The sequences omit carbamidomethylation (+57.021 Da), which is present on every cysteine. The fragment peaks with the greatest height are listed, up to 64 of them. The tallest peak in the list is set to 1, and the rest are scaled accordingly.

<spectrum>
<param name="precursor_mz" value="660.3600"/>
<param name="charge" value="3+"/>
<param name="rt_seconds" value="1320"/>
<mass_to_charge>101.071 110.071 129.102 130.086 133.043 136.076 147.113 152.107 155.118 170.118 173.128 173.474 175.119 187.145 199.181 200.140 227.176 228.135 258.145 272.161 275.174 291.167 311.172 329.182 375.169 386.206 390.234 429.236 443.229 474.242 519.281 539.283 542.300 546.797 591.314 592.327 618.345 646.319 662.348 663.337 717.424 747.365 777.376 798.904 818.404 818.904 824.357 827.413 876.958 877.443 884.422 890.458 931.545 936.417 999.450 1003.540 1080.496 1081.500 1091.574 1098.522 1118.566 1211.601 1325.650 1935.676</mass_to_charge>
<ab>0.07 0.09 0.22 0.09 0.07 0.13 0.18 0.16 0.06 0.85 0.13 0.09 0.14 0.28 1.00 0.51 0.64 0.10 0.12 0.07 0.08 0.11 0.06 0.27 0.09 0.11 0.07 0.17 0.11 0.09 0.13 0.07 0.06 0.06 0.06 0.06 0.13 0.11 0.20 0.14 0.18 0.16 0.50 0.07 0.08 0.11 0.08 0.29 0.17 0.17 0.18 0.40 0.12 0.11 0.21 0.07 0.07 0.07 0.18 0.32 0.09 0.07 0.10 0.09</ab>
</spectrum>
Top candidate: LLVGGK(+86.04)NIVDHTNEQQK (confidence 0.90)
PTMs: hydroxyisobutyrylation on K6
Elemental formula: C85H143N25O29
Calculated mass: 1978.0484 Da
Precursor mass error: +5.0 ppm
Share of listed intensity explained: 52%
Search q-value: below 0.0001
Taxon: Mus musculus
Observed mass: 1978.058 Da
Order not fixed by the main ion series: G5-K6, N13-Q15
Assignments: {"147.113": "y1", "275.174": "y2", "646.319": "y5", "747.365": "y6", "884.422": "y7", "999.450": "y8", "1098.522": "y9", "1211.601": "y10", "1325.650": "y11", "663.337": "y11^2+", "798.904": "y13^2+", "827.413": "y14^2+", "876.958": "y15^2+", "227.176": "b2", "129.102": "y1-H2O", "130.086": "y1-NH3", "258.145": "y2-NH3", "386.206": "y3-NH3", "1080.496": "y9-H2O", "1081.500": "y9-NH3", "818.404": "y14-H2O^2+", "818.904": "y14-NH3^2+", "199.181": "a2", "200.140": "int(NI-CO)", "228.135": "int(NI)", "272.161": "int(GK(+86.04))", "329.182": "int(K(+86.04)N)", "443.229": "int(GGK(+86.04)N)", "101.071": "immonium Q", "110.071": "immonium H"}

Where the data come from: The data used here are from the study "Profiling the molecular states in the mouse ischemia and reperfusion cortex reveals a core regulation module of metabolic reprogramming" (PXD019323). Origin (species): Mus musculus. The digest was prepared with trypsin. Instrument used: Q Exactive Plus. Fragmentation used: HCD.